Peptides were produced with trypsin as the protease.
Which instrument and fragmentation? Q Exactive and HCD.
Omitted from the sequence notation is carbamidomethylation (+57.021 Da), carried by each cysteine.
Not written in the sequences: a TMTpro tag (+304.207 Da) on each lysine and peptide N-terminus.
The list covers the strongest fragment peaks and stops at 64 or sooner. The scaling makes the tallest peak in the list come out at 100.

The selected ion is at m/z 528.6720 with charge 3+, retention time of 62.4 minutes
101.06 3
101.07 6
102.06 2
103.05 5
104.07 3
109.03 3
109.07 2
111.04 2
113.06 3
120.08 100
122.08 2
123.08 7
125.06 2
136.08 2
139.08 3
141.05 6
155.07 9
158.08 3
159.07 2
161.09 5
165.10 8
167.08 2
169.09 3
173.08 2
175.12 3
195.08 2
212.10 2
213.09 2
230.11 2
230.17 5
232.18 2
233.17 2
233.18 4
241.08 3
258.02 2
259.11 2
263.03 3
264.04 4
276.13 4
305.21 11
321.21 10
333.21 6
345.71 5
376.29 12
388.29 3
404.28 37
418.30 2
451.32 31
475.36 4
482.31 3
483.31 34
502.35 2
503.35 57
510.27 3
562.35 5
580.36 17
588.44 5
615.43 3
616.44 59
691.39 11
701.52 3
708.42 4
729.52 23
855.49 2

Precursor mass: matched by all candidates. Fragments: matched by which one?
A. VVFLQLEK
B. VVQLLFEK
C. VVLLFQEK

C
How many b and y ions match? 4 for A, 4 for B and 8 for C.

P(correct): 0.99
Fragment ions: 101.07 -> Q immonium; 102.06 -> E immonium; 120.08 -> F immonium; 276.13 -> int FQ; 305.21 -> intact tag; 345.71 -> y3-H2O^2; 376.29 -> a1; 404.28 -> b1; 451.32 -> y1; 475.36 -> a2; 503.35 -> b2; 562.35 -> y2-H2O; 580.36 -> y2; 588.44 -> a3; 616.44 -> b3; 691.39 -> y3-NH3; 701.52 -> a4; 708.42 -> y3; 729.52 -> b4; 855.49 -> y4